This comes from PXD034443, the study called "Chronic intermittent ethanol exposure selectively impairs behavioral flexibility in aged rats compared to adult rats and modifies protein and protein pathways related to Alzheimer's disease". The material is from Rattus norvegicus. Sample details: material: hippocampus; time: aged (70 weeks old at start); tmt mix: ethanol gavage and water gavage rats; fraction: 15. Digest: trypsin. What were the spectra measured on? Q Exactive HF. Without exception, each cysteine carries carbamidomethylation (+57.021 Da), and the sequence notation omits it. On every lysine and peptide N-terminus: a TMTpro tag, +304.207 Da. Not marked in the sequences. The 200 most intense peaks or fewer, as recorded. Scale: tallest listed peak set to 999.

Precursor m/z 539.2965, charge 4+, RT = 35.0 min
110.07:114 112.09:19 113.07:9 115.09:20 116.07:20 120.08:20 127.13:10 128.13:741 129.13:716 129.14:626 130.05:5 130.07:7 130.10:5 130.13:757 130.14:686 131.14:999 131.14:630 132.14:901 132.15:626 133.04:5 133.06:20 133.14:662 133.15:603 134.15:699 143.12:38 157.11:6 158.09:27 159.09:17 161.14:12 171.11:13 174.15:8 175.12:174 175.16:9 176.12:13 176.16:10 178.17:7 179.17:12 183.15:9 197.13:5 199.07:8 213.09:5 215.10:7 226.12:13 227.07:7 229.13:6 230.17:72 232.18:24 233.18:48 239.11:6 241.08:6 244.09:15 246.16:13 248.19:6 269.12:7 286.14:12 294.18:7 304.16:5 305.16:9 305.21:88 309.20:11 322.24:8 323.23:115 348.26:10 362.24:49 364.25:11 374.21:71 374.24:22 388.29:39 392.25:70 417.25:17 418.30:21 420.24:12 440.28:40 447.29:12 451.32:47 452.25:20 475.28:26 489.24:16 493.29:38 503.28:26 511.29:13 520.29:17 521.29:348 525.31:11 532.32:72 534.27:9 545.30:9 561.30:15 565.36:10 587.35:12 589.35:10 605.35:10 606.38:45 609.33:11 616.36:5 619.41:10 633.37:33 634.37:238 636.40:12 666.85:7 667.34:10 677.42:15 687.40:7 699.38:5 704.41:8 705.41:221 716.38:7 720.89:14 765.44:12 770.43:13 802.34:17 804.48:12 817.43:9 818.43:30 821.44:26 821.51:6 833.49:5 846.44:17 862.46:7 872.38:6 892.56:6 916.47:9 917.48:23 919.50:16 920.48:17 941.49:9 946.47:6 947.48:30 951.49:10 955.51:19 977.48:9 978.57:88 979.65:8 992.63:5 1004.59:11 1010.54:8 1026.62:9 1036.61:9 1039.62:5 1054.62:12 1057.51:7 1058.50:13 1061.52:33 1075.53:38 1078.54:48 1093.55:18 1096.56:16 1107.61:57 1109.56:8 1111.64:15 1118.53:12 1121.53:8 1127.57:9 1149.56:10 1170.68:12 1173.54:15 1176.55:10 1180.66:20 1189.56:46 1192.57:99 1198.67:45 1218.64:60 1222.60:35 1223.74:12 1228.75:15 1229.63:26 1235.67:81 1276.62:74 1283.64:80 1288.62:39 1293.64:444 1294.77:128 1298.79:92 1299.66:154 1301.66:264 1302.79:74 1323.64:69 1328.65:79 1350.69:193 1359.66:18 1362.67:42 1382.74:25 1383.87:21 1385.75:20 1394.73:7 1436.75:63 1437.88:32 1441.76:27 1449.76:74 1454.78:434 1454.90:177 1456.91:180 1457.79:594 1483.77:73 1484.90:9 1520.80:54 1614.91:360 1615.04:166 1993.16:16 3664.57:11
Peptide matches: {"SEIAVDQEGKDQAR": 0.99}
Modifications: only the fixed ones | Elemental formula: C78[13C]14H154N22[15N]4O32 | Explained intensity: 64% | Cleavages seen: 12 of 13 | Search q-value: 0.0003 | Observed mass: 2153.157 Da
Peaks accounted for:
imm. R-NH3 112.09
reporter 127.13
reporter 128.13
reporter 129.13
reporter 129.14
reporter 130.13
reporter 130.14
reporter 131.14
reporter 131.14
reporter 132.14
reporter 132.15
reporter 133.14
reporter 133.15
reporter 134.15
y1-H2O 157.11
y1-NH3 158.09
y1 175.12
y1 iso1 176.12
y2-NH3 229.13
y2 246.16
whole tag 305.21
a1 364.25
y3 374.21
b1 392.25
y4 489.24
a2 493.29
b2-H2O 503.28
b2 521.29
y12 3+ 545.30
internal GKD 605.35
a3 606.38
y8-H2O 2+ 609.33
b3-H2O 616.36
b3 634.37
y9-H2O 2+ 666.85
y9-NH3 2+ 667.34
a4 677.42
b4-H2O 687.40
b4 705.41
y10-H2O 2+ 716.38
b5 804.48
b6 919.50
y6 978.57
y7 1107.61
y8-NH3 1218.64
y8 1235.67
y9 1350.69
y10 1449.76
y11 1520.80